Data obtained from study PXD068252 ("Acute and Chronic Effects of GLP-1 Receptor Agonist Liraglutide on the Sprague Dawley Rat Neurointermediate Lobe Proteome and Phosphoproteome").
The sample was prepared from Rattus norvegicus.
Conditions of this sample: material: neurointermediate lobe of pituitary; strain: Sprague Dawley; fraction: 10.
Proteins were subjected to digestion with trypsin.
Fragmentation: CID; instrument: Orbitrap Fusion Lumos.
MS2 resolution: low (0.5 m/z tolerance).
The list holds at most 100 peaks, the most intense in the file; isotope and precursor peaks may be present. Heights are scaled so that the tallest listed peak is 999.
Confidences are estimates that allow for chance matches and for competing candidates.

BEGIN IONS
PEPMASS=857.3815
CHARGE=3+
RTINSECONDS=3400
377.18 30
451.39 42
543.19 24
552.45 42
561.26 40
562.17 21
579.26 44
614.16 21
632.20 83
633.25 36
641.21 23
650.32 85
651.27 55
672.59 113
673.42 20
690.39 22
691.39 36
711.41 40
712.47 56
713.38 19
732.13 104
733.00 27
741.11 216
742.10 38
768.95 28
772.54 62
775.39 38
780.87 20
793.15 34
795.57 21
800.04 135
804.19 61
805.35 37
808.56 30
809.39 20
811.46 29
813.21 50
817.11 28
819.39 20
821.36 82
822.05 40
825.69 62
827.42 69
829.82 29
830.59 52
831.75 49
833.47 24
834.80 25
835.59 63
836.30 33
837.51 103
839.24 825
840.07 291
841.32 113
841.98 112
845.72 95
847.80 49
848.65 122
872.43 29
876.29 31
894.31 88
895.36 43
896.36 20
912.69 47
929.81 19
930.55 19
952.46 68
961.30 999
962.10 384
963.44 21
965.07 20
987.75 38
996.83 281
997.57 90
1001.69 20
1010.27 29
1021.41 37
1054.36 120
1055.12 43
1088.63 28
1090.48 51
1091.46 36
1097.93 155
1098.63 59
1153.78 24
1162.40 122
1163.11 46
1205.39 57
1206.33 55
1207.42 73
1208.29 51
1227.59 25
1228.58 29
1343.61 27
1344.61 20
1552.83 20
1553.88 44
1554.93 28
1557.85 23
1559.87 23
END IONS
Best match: SC[Carbamidomethyl]ESDAPFPVHPGTSEC[Carbamidomethyl]C[Carbamidomethyl]TK[TMTpro], 0.99
Calculated monoisotopic mass: 2569.1208 Da | Error: +0.7 ppm | Species: Rattus norvegicus | Observed mass: 2569.123 Da | Stretches of unproven order: S1-C2, P9-V10, P12-G13, T14-E16
Annotated peaks:
  377.18 b3
  451.39 y1
  552.45 y2
  579.26 b5
  632.20 b6-18
  633.25 b6-18+i
  650.32 b6
  672.59 y9(2+)
  691.39 b13(2+)
  712.47 y3
  713.38 y3+i
  732.13 y17(3+) or y10-18(2+)
  741.11 y10(2+)
  839.24 y12(2+)
  872.43 y4
  876.29 b8-18
  894.31 b8
  895.36 b8+i
  912.69 y13(2+)
  961.30 y14(2+)
  996.83 y15(2+)
  1054.36 y16(2+)
  1090.48 b10
  1091.46 b10+i
  1097.93 y17(2+)
  1162.40 y18(2+)
  1227.59 b11
  1228.58 y8-18
  1343.61 y9
  1344.61 y9+i